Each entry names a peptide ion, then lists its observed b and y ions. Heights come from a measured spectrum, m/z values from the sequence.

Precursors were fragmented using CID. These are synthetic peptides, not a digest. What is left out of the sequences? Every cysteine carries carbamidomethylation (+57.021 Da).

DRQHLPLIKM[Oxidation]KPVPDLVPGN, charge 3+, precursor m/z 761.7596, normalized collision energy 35
(269.130 1) = b4^2; (272.135 1) = b2; (287.135 9) = y3; (325.672 1) = b5^2; (374.198 1) = b6^2; (386.203 1) = y4; (400.194 1) = b3; (430.741 1) = b7^2; (487.283 1) = b8^2; (499.287 1) = y5
(518.295 1) = y10^2; (537.253 1) = b4; (551.330 1) = b9^2; (591.813 1) = y11^2; (614.314 1) = y6; (650.337 4) = b5; (655.860 1) = y12^2; (688.895 2) = b11^2; (711.367 2) = y7; (712.403 2) = y13^2
(737.422 1) = b12^2; (747.390 2) = b6; (786.956 3) = b13^2; (810.436 1) = y8; (817.471 1) = y15^2; (835.482 1) = b14^2; (860.474 1) = b7; (892.996 3) = b15^2; (907.488 1) = y9; (942.542 1) = y17^2
(949.538 3) = b16^2; (973.558 1) = b8; (999.072 100) = b17^2; (1006.572 1) = y18^2; (1035.583 1) = y10; (1047.598 1) = b18^2; (1076.109 1) = b19^2; (1084.622 1) = y19^2; (1101.653 1) = b9; (1182.619 1) = y11
(1248.688 1) = b10; (1310.714 1) = y12; (1376.783 1) = b11; (1423.798 1) = y13; (1572.904 1) = b13; (1633.935 1) = y15

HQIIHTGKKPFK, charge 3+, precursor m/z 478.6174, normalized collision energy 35
(147.113 5) = y1; (190.108 1) = b3^2; (196.121 1) = y3^2; (260.168 2) = y4^2; (266.125 29) = b2; (294.181 6) = y2; (315.180 34) = b5^2; (324.216 8) = y5^2; (365.703 29) = b6^2; (379.209 13) = b3
(391.234 16) = y3; (394.214 45) = b7^2; (403.250 36) = y7^2; (458.262 49) = b8^2; (492.293 30) = b4; (519.329 21) = y4; (522.309 18) = b9^2; (528.322 12) = y9^2; (570.835 8) = b10^2; (584.864 39) = y10^2
(629.352 34) = b5; (644.370 100) = b11^2; (647.424 12) = y5; (648.893 69) = y11^2; (704.445 19) = y6; (730.399 3) = b6; (787.421 10) = b7; (805.493 17) = y7; (915.516 3) = b8; (942.552 2) = y8
(1043.611 4) = b9; (1055.636 1) = y9; (1168.720 1) = y10

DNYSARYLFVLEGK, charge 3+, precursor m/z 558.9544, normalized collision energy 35
(167.092 1) = y3^2; (204.134 5) = y2; (223.634 1) = y4^2; (230.077 18) = b2; (273.168 3) = y5^2; (333.177 8) = y3; (346.703 12) = y6^2; (354.159 4) = b6^2; (393.140 10) = b3; (403.245 3) = y7^2
(435.691 5) = b7^2; (446.261 30) = y4; (480.173 5) = b4; (484.776 13) = y8^2; (492.233 33) = b8^2; (545.329 37) = y5; (562.827 1) = y9^2; (565.767 7) = b9^2; (598.345 19) = y10^2; (615.301 18) = b10^2
(641.861 53) = y11^2; (671.843 12) = b11^2; (692.398 100) = y6; (707.311 10) = b6; (723.393 97) = y12^2; (736.364 10) = b12^2; (764.875 25) = b13^2; (780.414 3) = y13^2; (805.482 5) = y7; (870.374 8) = b7
(968.545 3) = y8; (983.458 6) = b8; (1130.526 2) = b9; (1195.683 1) = y10; (1229.595 1) = b10; (1282.715 1) = y11; (1471.722 1) = b12

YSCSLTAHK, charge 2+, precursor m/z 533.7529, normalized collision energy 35
(251.103 26) = b2; (284.172 13) = y2; (285.174 4) = y5^2; (355.209 20) = y3; (408.705 100) = y7^2; (411.133 13) = b3; (452.221 62) = y8^2; (456.257 48) = y4; (460.700 4) = b8^2; (498.165 14) = b4
(569.341 23) = y5; (611.249 9) = b5; (656.373 70) = y6; (712.297 5) = b6; (783.334 3) = b7; (816.403 99) = y7; (903.435 35) = y8; (920.393 35) = b8

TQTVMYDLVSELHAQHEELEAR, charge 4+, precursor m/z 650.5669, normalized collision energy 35
(188.103 1) = y3^2; (230.114 17) = b2; (246.156 8) = y2; (295.147 1) = y7^3; (309.166 1) = y5^2; (331.161 5) = b3; (361.512 1) = y9^3; (373.688 1) = y6^2; (375.199 1) = y3; (407.199 1) = y10^3
(430.230 5) = b4; (442.217 2) = y7^2; (444.893 2) = y11^3; (488.283 4) = y4; (506.246 2) = y8^2; (516.918 10) = y13^3; (549.941 7) = y14^3; (561.270 3) = b5; (587.636 11) = y15^3; (610.294 15) = y10^2
(617.325 7) = y5; (618.633 4) = b16^3; (625.978 14) = y16^3; (661.647 1) = b17^3; (666.836 8) = y11^2; (704.662 1) = b18^3; (724.013 100) = y18^3; (724.333 100) = b6; (731.358 8) = y12^2; (742.356 1) = b19^3
(746.368 3) = y6; (759.369 8) = b13^2; (774.874 39) = y13^2; (785.370 16) = b20^3; (824.408 28) = y14^2; (833.404 1) = y21^3; (839.360 3) = b7; (880.950 8) = y15^2; (883.427 1) = y7; (938.463 17) = y16^2
(952.444 3) = b8; (1011.485 2) = y8; (1056.489 1) = b18^2; (1082.522 1) = y9; (1085.515 35) = y18^2; (1113.031 1) = b19^2; (1135.050 1) = y19^2; (1185.573 1) = y20^2; (1213.071 1) = b21^2; (1219.581 1) = y10
(1249.603 1) = y21^2; (1267.588 1) = b11; (1332.666 1) = y11

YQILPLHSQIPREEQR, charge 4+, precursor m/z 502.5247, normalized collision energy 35
(175.119 1) = y1; (272.144 1) = y6^3; (281.135 1) = y4^2; (292.129 15) = b2; (303.178 3) = y2; (359.186 1) = y5^2; (381.535 1) = y9^3; (405.213 3) = b3; (407.712 1) = y6^2; (427.222 9) = y10^3
(432.220 1) = y3; (433.250 1) = b7^2; (464.254 1) = y7^2; (464.916 1) = y11^3; (482.945 1) = b12^3; (497.267 7) = y12^3; (518.297 1) = b4; (534.962 25) = y13^3; (568.974 2) = b14^3; (571.799 7) = y9^2
(572.657 100) = y14^3; (597.338 1) = b10^2; (611.660 1) = b15^3; (615.343 4) = y15^3; (615.350 4) = b5; (640.329 9) = y10^2; (645.864 1) = b11^2; (696.871 1) = y11^2; (717.364 1) = y5; (728.434 1) = b6
(745.397 15) = y12^2; (788.436 1) = b13^2; (814.417 1) = y6; (858.481 1) = y14^2

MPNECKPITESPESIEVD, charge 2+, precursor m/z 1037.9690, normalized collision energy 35
(343.143 2) = b3; (362.156 1) = y3; (472.186 11) = b4; (562.272 6) = y5; (632.217 14) = b5; (644.289 2) = b11^2; (691.314 10) = y6; (757.337 7) = b13^2; (760.312 36) = b6; (788.367 37) = y7
(800.853 17) = b14^2; (802.380 7) = y14^2; (857.364 32) = b7; (857.395 32) = b15^2; (875.399 49) = y8; (921.916 50) = b16^2; (923.922 10) = y16^2; (970.448 52) = b8; (971.450 100) = b17^2; (972.449 29) = y17^2
(1004.442 6) = y9; (1071.496 12) = b9; (1105.490 7) = y10; (1200.539 61) = b10; (1218.574 1) = y11; (1287.571 53) = b11; (1315.626 27) = y12; (1443.721 11) = y13; (1513.666 20) = b13; (1600.698 6) = b14
(1603.752 4) = y14; (1713.782 11) = b15; (1732.795 2) = y15; (1842.825 1) = b16; (1846.838 1) = y16

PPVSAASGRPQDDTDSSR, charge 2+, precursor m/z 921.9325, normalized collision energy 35
(262.151 1) = y2; (294.181 2) = b3; (349.183 47) = y3; (381.213 2) = b4; (412.225 1) = b9^2; (452.250 1) = b5; (464.210 2) = y4; (510.715 1) = y9^2; (523.287 2) = b6; (524.780 1) = b11^2
(565.258 57) = y5; (582.294 3) = b12^2; (588.766 1) = y10^2; (610.320 2) = b7; (617.276 1) = y11^2; (639.807 2) = b13^2; (667.341 1) = b8; (680.285 77) = y6; (690.331 1) = b14^2; (696.311 1) = y13^2
(731.829 1) = y14^2; (747.845 6) = b15^2; (775.346 2) = y15^2; (791.361 1) = b16^2; (795.312 6) = y7; (823.442 17) = b9; (824.880 9) = y16^2; (834.877 2) = b17^2; (873.406 10) = y17^2; (1020.423 27) = y9
(1048.553 4) = b11; (1163.580 100) = b12; (1176.524 1) = y10; (1233.545 1) = y11; (1278.607 71) = b13; (1320.578 1) = y12; (1379.655 1) = b14; (1494.682 54) = b15; (1549.684 1) = y15; (1581.714 1) = b16
(1648.752 1) = y16; (1668.746 2) = b17; (1745.805 1) = y17

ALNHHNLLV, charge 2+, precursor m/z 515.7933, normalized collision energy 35
(185.128 1) = b2; (231.170 5) = y2; (287.148 1) = b5^2; (298.182 1) = y5^2; (299.171 1) = b3; (344.170 3) = b6^2; (344.254 3) = y3; (400.712 55) = b7^2; (423.733 2) = y7^2; (436.230 1) = b4
(457.254 100) = b8^2; (480.275 1) = y8^2; (573.289 2) = b5; (595.356 1) = y5; (687.332 2) = b6; (732.415 1) = y6; (800.416 12) = b7; (846.458 1) = y7; (913.500 1) = b8

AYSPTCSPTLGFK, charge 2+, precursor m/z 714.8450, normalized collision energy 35
(235.108 3) = b2; (294.181 2) = y2; (322.140 6) = b3; (351.203 7) = y3; (375.213 1) = y7^2; (419.193 1) = b4; (455.229 1) = y8^2; (464.287 2) = y4; (505.752 3) = y9^2; (520.240 1) = b5
(554.279 97) = y10^2; (565.334 1) = y5; (597.795 100) = y11^2; (662.387 11) = y6; (679.326 4) = y12^2; (680.271 4) = b6; (749.419 11) = y7; (767.303 2) = b7; (864.356 1) = b8; (909.450 8) = y8
(965.403 2) = b9; (1010.498 5) = y9; (1078.487 5) = b10; (1107.550 22) = y10; (1135.509 2) = b11; (1194.582 11) = y11; (1282.577 3) = b12; (1357.646 1) = y12

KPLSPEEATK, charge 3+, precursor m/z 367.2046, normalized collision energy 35
(147.113 15) = y1; (160.102 1) = y3^2; (170.123 1) = b3^2; (213.639 7) = b4^2; (224.624 9) = y4^2; (226.155 21) = b2; (248.160 23) = y2; (262.166 11) = b5^2; (289.145 3) = y5^2; (319.198 38) = y3
(326.687 100) = b6^2; (337.671 69) = y6^2; (339.239 26) = b3; (381.187 15) = y7^2; (391.208 33) = b7^2; (426.271 77) = b4; (437.729 16) = y8^2; (448.240 84) = y4; (477.251 14) = b9^2; (486.256 16) = y9^2
(523.324 13) = b5; (577.283 9) = y5; (652.366 10) = b6; (674.336 9) = y6; (761.368 1) = y7; (781.409 1) = b7; (852.446 1) = b8

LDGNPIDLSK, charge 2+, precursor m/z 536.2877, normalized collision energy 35
(229.118 14) = b2; (234.145 5) = y2; (286.140 3) = b3; (288.174 1) = y5^2; (336.700 17) = y6^2; (347.229 7) = y3; (393.721 1) = y7^2; (400.183 24) = b4; (422.232 1) = y8^2; (462.256 13) = y4
(497.235 3) = b5; (575.340 4) = y5; (610.320 3) = b6; (672.393 100) = y6; (725.346 6) = b7; (786.436 5) = y7; (838.430 4) = b8; (843.457 47) = y8; (925.463 2) = b9; (958.484 11) = y9